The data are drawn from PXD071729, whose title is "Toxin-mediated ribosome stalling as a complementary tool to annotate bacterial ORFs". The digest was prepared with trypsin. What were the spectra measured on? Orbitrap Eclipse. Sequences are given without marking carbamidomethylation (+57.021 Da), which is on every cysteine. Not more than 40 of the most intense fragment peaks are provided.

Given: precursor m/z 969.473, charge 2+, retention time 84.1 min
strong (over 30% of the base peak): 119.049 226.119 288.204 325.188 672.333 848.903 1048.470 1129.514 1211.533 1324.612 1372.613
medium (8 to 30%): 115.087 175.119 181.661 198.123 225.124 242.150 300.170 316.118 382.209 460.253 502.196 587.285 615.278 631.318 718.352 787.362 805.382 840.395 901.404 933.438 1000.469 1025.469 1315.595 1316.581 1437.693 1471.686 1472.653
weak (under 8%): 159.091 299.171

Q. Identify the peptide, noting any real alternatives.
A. LQPQVGWEVNDPDGDLR, probability 99%

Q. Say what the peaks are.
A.
| m/z | ion |
|---|---|
| 159.091 | W immonium |
| 175.119 | y1 |
| 198.123 | internal QP-CO |
| 225.124 | b2-NH3 |
| 226.119 | internal QP |
| 242.150 | b2 |
| 288.204 | y2 |
| 325.188 | internal PQV |
| 382.209 | internal PQVG |
| 460.253 | y4 |
| 672.333 | y6 |
| 787.362 | y7 |
| 840.395 | y15-NH3 2+ |
| 848.903 | y15 2+ |
| 901.404 | y8 |
| 1000.469 | y9 |
| 1129.514 | y10 |
| 1315.595 | y11 |
| 1372.613 | y12 |
| 1471.686 | y13 |
Further peaks fit a co-eluting peptide: ADEWLLYDQSSPSASGGR/2 at m/z 969.95, with b3 316.118, b4 502.196, b5 615.278, y7 631.318, y8 718.352, y9 805.382, y10 933.438, y11 1048.470, y12 1211.533, y13 1324.612, y14 1437.693